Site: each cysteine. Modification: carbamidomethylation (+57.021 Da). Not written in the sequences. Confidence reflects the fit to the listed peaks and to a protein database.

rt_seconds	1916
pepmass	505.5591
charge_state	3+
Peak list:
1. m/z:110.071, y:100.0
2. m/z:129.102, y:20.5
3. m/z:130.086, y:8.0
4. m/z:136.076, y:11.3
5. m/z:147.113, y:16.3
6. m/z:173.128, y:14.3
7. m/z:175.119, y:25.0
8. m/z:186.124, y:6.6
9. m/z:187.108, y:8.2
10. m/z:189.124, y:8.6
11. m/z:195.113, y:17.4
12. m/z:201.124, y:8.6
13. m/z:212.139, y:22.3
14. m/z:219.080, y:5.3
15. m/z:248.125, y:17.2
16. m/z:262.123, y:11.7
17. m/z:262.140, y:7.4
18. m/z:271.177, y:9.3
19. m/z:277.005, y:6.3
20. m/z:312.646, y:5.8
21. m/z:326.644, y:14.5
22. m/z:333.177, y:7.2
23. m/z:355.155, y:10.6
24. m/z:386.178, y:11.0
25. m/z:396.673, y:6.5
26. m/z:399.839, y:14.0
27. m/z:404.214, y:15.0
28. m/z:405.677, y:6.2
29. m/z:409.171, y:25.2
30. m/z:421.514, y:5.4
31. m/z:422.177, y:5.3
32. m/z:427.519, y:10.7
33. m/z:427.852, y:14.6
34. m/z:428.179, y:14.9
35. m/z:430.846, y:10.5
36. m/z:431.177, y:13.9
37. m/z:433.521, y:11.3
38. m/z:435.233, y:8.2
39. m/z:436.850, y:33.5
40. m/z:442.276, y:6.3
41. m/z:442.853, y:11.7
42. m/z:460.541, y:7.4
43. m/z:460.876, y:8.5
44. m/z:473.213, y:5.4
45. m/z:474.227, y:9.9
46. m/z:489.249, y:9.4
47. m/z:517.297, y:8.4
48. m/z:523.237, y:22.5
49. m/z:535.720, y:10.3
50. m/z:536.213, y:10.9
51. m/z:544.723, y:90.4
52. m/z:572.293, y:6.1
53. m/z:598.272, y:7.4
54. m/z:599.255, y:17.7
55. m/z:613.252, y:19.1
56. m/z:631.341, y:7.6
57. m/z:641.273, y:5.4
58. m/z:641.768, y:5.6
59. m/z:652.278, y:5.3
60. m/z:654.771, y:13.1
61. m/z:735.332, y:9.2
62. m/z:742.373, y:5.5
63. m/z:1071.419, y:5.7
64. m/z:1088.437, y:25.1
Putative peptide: NDRHEGTYDHTVA (0.99)
PTMs: none; Molecular formula: C62H91N21O24; Calculated mass: 1513.6546 Da; Intensity explained: 45%; Cleavages seen: 8 of 12; From protein: 23S rRNA (Uracil(1939)-C(5))-methyltransferase RlmD (rlmD, A0A857DIF0); Residues: 5-17; Observed mass: 1513.655 Da
Interpreted peaks: 189.124 -> y2, 386.178 -> b3, 523.237 -> b4, 262.123 -> b4^2+, 652.278 -> b5, 326.644 -> b5^2+, 355.155 -> b6^2+, 405.677 -> b7^2+, 1088.437 -> b9, 544.723 -> b9^2+, 613.252 -> b10^2+, 396.673 -> b7-H2O^2+, 1071.419 -> b9-NH3, 535.720 -> b9-H2O^2+, 536.213 -> b9-NH3^2+, 654.771 -> b11-H2O^2+, 173.128 -> int TV-CO, 201.124 -> int TV, 110.071 -> Imm-H, 136.076 -> Imm-Y

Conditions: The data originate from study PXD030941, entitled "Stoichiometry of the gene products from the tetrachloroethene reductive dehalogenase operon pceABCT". This one is from Dehalobacter restrictus. Digestion: trypsin. Spectra from Orbitrap Exploris 480, fragmentation method HCD.